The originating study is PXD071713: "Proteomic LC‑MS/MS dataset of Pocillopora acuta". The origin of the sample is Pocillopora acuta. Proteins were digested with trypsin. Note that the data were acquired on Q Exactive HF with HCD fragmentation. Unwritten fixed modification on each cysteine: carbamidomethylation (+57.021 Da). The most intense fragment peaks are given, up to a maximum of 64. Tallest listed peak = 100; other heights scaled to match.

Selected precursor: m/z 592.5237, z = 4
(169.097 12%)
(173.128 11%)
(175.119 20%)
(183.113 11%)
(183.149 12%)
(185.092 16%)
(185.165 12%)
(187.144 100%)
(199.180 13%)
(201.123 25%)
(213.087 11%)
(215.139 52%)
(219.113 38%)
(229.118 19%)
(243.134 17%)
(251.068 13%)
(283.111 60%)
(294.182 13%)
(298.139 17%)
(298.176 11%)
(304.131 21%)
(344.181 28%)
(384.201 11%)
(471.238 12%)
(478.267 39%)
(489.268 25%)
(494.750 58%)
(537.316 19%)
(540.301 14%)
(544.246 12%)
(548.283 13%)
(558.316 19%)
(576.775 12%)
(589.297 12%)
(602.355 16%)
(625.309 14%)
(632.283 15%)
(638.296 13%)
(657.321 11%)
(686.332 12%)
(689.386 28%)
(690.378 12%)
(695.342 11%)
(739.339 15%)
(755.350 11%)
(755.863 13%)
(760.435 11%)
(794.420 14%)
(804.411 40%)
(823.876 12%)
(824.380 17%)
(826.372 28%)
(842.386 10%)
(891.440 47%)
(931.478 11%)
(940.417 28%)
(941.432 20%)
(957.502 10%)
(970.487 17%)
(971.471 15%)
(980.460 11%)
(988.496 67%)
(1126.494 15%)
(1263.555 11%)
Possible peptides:
1. M(ox)YPAELHFVHWNSTCPSFK | 0.99
Modified residues: oxidation on M1
Chemical formula: C109H151N27O29S2
Theoretical neutral mass: 2366.0612 Da
Precursor error: +1.9 ppm
Protein match: Carbonic anhydrase (PMEA_00002679, A0AAU9WBN4)
Protein positions: 111-129
Precursor neutral mass: 2366.066 Da
Order not fixed by the main ion series: M1-Y2, A4-L6, F8-V9, P16-S17, F18-K19
Ion assignments: 294.182 y2, 478.267 y4, 638.296 y5, 739.339 y6, 826.372 y7, 940.417 y8, 1126.494 y9, 1263.555 y10, 632.283 y10 2+, 755.350 y12 2+, 823.876 y13 2+, 980.460 y16 2+, 686.332 y17 3+, 971.471 y16-H2O 2+, 657.321 b6-CH4SO, 283.111 a2, 298.139 int PAE, 384.201 int HFV, 548.283 int PAELH, 824.380 y13 2+ M+1